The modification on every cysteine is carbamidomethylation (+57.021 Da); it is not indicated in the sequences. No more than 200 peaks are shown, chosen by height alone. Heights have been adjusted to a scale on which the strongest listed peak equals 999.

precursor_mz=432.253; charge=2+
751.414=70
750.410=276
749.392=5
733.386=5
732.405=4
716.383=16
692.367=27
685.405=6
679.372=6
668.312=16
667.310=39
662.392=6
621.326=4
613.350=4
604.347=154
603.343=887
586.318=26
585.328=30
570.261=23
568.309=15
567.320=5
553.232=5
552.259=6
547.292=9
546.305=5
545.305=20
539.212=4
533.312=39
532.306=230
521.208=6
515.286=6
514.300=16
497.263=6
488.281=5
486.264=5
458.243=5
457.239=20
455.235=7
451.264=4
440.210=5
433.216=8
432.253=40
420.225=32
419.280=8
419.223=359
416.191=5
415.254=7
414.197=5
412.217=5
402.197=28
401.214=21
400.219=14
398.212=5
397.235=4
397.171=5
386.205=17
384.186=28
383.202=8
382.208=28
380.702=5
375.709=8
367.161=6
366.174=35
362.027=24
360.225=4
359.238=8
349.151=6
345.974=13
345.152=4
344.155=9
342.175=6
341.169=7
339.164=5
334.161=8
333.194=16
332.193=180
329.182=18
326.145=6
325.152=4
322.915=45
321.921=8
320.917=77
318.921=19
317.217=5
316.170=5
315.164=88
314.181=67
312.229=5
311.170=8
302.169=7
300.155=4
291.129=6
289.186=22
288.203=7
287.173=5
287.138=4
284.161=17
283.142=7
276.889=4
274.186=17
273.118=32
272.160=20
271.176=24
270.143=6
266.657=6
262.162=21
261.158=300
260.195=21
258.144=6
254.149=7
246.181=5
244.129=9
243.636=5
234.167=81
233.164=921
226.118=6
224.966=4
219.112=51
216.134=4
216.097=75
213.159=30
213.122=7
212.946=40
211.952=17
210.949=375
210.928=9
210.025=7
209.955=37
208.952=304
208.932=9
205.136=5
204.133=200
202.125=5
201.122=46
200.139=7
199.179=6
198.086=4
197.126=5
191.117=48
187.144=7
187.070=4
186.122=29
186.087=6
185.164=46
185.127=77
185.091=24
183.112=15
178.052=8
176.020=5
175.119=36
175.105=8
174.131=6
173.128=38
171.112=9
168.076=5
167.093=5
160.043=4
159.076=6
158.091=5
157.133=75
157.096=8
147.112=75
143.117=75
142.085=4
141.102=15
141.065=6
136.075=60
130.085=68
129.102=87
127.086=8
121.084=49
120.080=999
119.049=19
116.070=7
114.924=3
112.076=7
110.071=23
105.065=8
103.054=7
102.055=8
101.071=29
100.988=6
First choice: LFALSQGK 0.99
Molecular formula: C40H66N10O11
Matched intensity: 73%
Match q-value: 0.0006
Source protein: NADPH oxidoreductase A (redA, Q54B10)
Protein's organism: Dictyostelium discoideum
Residues whose order the peaks leave open: none
Peaks accounted for: 101.07 is Imm-Q, 120.08 is Imm-F, 121.08 is Imm-F+i, 129.10 is y1-H2O, 130.09 is y1-NH3, 147.11 is y1, 157.13 is internal AL-CO, 158.09 is internal QG-CO, 173.13 is internal LS-CO, 174.13 is internal LS-CO+i, 183.11 is internal LS-H2O, 185.13 is internal AL, 186.09 is internal QG, 186.12 is y2-H2O, 191.12 is internal FA-CO, 198.09 is internal SQ-H2O, 201.12 is internal LS, 202.13 is internal LS+i, 204.13 is y2, 205.14 is y2+i, 216.10 is internal SQ, 219.11 is internal FA, 233.16 is a2, 234.17 is a2+i, 254.15 is internal ALS-H2O, 258.14 is y5-NH3²⁺, 261.16 is b2, 262.16 is b2+i, 266.66 is y5²⁺, 272.16 is internal ALS, 273.12 is internal SQG, 311.17 is internal LSQ-H2O, 314.18 is b3-H2O, 315.16 is y3-NH3, 316.17 is y3-NH3+i, 329.18 is internal LSQ, 332.19 is b3, 333.19 is b3+i, 375.71 is y7²⁺, 400.22 is internal ALSQ, 401.21 is y4-H2O, 402.20 is y4-NH3, 419.22 is y4, 420.23 is y4+i, 432.25 is precursor²⁺, 514.30 is b5-H2O, 532.31 is b5, 533.31 is b5+i, 585.33 is y6-H2O, 586.32 is y6-NH3, 603.34 is y6, 604.35 is y6+i, 732.41 is y7-H2O, 733.39 is y7-NH3, 750.41 is y7, 751.41 is y7+i

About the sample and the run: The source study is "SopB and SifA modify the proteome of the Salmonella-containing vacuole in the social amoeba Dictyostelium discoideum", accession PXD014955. Organisms in this study: Dictyostelium discoideum and Salmonella enterica subsp. enterica serovar Typhimurium str. 14028S. The sample: fraction: gel slice 4. Protease: trypsin. Acquired on Q Exactive with HCD.